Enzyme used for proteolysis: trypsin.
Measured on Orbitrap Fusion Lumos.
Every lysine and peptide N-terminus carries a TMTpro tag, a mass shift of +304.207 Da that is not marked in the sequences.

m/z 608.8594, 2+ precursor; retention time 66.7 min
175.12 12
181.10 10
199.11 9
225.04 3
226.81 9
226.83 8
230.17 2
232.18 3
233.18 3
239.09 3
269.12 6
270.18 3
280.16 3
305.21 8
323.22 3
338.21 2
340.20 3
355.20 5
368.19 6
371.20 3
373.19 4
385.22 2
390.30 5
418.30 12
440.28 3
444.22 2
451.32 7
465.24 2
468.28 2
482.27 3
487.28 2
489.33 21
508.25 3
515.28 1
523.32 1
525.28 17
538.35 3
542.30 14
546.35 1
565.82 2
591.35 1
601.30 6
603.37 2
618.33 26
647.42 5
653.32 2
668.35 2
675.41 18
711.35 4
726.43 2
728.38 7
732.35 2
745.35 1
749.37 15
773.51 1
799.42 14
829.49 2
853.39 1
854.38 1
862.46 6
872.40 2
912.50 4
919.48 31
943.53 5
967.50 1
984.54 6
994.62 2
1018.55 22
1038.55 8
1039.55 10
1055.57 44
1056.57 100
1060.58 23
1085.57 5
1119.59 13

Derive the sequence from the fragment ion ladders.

The precursor appears at m/z 608.8594 with charge 2+; its neutral mass is 1215.704 Da.

y ladder, read from the C-terminal end, beginning with water plus a proton (19.018):
y1 175.12: +156.10 = R
y ion 542.30: +367.18 = an unresolved gap
y ion 728.38: +186.08 = W
y ion 799.42: +71.04 = A
Going from the last y ion to the whole peptide (MH+): 417.29 = L/I with the terminal +304.21

b ladder from the N-terminus, baseline proton = 1.007:
b1 418.30: +417.29 = L/I with the terminal +304.21
b2 489.33: +71.03 = A
b3 675.41: +186.08 = W
b5 829.49: +154.08 = a gap consistent with G + P
b6 943.53: +114.04 = N
Remainder from the last b ion to MH+ minus water: 255.17 = a gap consistent with R + V

From b 943.53, y 175.12 and the neutral mass: 99.07 = V

These singly charged ions give only part of the sequence: LAW(154.08 Da)NVR. Any L could be I.

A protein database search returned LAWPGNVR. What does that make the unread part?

154.08 = PG (calculated 154.074)
The whole peptide comes to 1215.705 Da, against 1215.704 measured.

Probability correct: 99%
Fragment annotation:
mz,ion
175.12,y1
269.12,int. PGN
305.21,intact tag
368.19,int. PGNV
371.20,y3-NH3
390.30,a1
418.30,b1
489.33,b2
525.28,y5-NH3
542.30,y5
647.42,a3
675.41,b3
711.35,y6-NH3
728.38,y6
799.42,y7
829.49,b5
943.53,b6